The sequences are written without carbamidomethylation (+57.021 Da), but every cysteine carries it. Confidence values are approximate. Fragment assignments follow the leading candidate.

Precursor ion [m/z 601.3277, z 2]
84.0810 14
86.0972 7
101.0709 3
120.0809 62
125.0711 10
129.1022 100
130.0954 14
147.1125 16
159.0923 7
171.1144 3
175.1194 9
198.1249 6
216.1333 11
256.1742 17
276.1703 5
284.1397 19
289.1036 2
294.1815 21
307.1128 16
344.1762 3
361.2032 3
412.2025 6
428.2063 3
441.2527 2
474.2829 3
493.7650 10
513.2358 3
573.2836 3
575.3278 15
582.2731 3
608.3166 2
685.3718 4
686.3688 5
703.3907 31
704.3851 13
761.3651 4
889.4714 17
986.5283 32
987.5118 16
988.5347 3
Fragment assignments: 175.1194: y1, 361.2032: y2, 474.2829: y3, 575.3278: y4, 703.3907: y5, 889.4714: y6, 986.5283: y7, 493.7650: y7 2+, 216.1333: b2, 344.1762: y2-NH3, 686.3688: y5-NH3, 198.1249: b2-H2O, 84.0810: Imm-K-NH3, 86.0972: Imm-L/I, 101.0709: Imm-Q, 159.0923: Imm-W
Top hit: SKPWQTLWR
Posterior probability: 99%
Monoisotopic mass: 1200.6404 Da
Mass error: +0.4 ppm
Intensity explained: 34%
Cleavages seen: 7 of 8
Source protein: Iron-compound ABC transporter, iron compound-binding protein (SPD_0915, A0A0H2ZRN8)
Residues: 155-163
Neutral mass: 1200.641 Da
Order not fixed by the main ion series: S1-K2

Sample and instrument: Species listed for the study: Streptococcus pneumoniae TIGR4 and Streptococcus pneumoniae D39. The sample was digested using trypsin. Instrument of acquisition: Q Exactive HF.